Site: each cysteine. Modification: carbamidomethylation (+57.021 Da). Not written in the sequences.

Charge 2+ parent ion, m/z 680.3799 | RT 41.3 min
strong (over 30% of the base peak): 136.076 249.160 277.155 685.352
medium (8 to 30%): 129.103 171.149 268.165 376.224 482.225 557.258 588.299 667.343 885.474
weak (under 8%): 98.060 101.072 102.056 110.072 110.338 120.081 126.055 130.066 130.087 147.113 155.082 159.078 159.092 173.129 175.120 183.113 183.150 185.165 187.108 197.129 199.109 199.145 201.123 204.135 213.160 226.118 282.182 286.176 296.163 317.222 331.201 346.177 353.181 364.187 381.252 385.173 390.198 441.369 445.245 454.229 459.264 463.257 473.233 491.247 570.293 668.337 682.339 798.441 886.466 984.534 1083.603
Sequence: YIVVSLPPTGEGK
Est. probability: 0.99
Modifications: none | Calculated monoisotopic mass: 1358.7446 Da | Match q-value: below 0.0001 | From protein: Transcription initiation factor TFIID subunit 6 (TAF6, P49848) | Taxon: Homo sapiens | Residues whose order the peaks leave open: Y1-I2, G10-E11
Fragment matches: y7 685.352, a2 249.160, b2 277.155, immonium Y 136.076, y6 588.299, int(VV-28) 171.149, y9 885.474, b3 376.224, y1-18 129.103, y7-18 667.343, int(PPTGE) 482.225, int(VVS-18) 268.165, int(VV) 199.145, y10 984.534, y2 204.135, y8 798.441, y11 1083.603, int(SL) 201.123, y4 390.198, int(VVS) 286.176, int(SL-28) 173.129, y1-17 130.087, int(PPT) 296.163, int(IV) 213.160, y1 147.113, int(IV-28) 185.165, immonium E 102.056, y2-17 187.108, int(PPTG) 353.181, y5 491.247, int(PTGE) 385.173, int(TG) 159.078, y5-18 473.233, y6-18 570.293, int(PT) 199.109, int(SL-18) 183.113

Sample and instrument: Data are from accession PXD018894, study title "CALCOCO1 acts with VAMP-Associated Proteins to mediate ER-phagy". Species of origin: Homo sapiens. Sample details: strain: Flp-In T-REx HEK293; material: cell lysate; genotype: stable expression of EGFP-CALCOCO1; treatment: bait: EGFP-CALCOCO1; extract: GFP immunoprecipitate. The proteins had been digested by trypsin. The peptide ions were fragmented by HCD; the mass spectrometer was Q Exactive.